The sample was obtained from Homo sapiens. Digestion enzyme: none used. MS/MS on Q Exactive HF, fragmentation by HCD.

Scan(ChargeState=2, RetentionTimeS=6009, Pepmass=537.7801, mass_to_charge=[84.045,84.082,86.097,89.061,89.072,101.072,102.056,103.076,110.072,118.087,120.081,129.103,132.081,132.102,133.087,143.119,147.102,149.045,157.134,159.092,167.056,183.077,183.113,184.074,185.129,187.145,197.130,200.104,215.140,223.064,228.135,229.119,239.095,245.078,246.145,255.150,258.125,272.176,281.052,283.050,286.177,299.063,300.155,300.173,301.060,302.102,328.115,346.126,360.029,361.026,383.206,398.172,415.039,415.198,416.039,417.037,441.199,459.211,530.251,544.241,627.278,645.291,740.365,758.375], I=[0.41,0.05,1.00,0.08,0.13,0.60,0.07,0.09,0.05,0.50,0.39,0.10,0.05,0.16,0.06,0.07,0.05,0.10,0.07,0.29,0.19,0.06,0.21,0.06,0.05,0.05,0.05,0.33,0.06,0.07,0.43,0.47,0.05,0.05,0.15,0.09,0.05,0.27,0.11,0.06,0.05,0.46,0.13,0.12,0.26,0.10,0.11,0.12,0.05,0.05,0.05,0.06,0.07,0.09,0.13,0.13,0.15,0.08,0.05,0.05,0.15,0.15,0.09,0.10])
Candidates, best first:
#1 WLDETLAQV [0.99]
Modified residues: none | Precursor mass error: +5.9 ppm | Share of listed intensity explained: 54% | Source protein: Kelch-like protein 8 (KLHL8, Q9P2G9) | Taxon: Homo sapiens
Annotation:
E-H2O immonium: 84.045
L/I immonium: 86.097
Q immonium: 101.072
E immonium: 102.056
y1: 118.087
W immonium: 159.092
y2-H2O: 228.135
y2-NH3: 229.119
y2: 246.145
a2: 272.176
internal-TLA: 286.177
y3-NH3: 300.155
b2: 300.173
internal-DET-H2O: 328.115
internal-DET: 346.126
b3: 415.198
internal-LDET: 459.211
b4: 544.241
b5-H2O: 627.278
b5: 645.291
b6-H2O: 740.365
b6: 758.375